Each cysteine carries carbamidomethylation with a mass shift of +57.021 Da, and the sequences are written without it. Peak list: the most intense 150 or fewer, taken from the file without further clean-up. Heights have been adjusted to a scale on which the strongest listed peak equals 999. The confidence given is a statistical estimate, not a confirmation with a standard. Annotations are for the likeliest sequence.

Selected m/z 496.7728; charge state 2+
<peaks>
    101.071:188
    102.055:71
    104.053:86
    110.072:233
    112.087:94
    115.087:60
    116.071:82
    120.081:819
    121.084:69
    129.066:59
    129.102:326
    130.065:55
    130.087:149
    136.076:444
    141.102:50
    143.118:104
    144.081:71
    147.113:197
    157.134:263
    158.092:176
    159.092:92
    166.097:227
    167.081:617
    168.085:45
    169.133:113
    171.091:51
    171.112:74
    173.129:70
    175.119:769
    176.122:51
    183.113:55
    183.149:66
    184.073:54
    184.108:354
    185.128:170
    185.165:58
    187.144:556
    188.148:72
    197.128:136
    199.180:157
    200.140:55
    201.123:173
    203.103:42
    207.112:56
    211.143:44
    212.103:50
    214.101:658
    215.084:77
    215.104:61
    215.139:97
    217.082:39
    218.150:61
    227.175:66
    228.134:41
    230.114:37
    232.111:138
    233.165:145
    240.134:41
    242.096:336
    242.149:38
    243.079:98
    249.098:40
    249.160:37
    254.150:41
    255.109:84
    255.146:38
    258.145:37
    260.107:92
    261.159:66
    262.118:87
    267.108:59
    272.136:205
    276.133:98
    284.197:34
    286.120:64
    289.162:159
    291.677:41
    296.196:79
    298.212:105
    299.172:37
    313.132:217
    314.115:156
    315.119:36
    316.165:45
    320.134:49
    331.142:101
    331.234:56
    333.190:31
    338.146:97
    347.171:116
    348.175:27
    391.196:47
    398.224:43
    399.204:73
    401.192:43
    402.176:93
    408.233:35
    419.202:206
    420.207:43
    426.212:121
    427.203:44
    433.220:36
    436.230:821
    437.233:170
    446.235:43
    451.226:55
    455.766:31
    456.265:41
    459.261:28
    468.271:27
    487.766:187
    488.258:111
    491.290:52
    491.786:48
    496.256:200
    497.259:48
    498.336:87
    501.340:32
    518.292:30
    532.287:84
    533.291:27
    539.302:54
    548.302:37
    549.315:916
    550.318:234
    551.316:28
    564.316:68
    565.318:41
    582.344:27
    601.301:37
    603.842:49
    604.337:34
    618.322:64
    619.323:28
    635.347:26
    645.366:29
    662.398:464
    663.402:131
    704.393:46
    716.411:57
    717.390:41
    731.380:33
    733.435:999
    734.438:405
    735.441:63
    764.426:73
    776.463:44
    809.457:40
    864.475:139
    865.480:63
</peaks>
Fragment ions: y1 (175.119); y2 (289.162); y3 (436.230); y4 (549.315); y5 (662.398); y6 (733.435); y7 (864.475); b2 (260.107); b3 (331.142); y1-NH3 (158.092); y2-NH3 (272.136); y3-NH3 (419.202); y4-NH3 (532.287); y5-NH3 (645.366); y6-NH3 (716.411); b2-H2O (242.096); b2-NH3 (243.079); b3-H2O (313.132); b3-NH3 (314.115); b4-H2O (426.212); b4-NH3 (427.203); b5-H2O (539.302); a1 (101.071); a2 (232.111); precursor-H2O++ (487.766); precursor-NH3++ (488.258); internal AL-CO (157.134); internal AL (185.128); internal LI-CO (199.180); internal LI (227.175); internal IF-CO (233.165); internal IF (261.159); internal FN (262.118); internal ALI (298.212); imm M (104.053); imm R-NH3 (112.087); imm F (120.081); imm F iso1 (121.084); y1 iso1 (176.122); b3-NH3 iso1 (315.119); y3-NH3 iso1 (420.207); y3 iso1 (437.233); y4-NH3 iso1 (533.291); y4 iso1 (550.318); y4 iso2 (551.316); y5 iso1 (663.402); y6 iso1 (734.438); y6 iso2 (735.441); y7 iso1 (865.480)
Shortlist:
#1 QMALIFNR - near certain, 99%
Elemental formula: C44H73N13O11S
Precursor mass error: +3.8 ppm
Explained intensity: 53%
Bond coverage: 7 of 7
From protein: alcohol dehydrogenase (NADP(+)) (NCU08402, Q7SC51)
Species: Neurospora crassa
Neutral mass: 991.531 Da
Residues the ladder does not order: none

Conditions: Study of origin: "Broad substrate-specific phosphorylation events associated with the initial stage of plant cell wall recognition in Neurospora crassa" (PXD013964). The sample analysed here came from Neurospora crassa. The sample: strain: FGSC 2489; genotype: wild type; medium: Vogel's salts, pre-grown on 2% sucrose; treatment: glucomannodextrins; dose: 2 mM; time: 2 minute. Cleaved with trypsin. Instrument used: Q Exactive.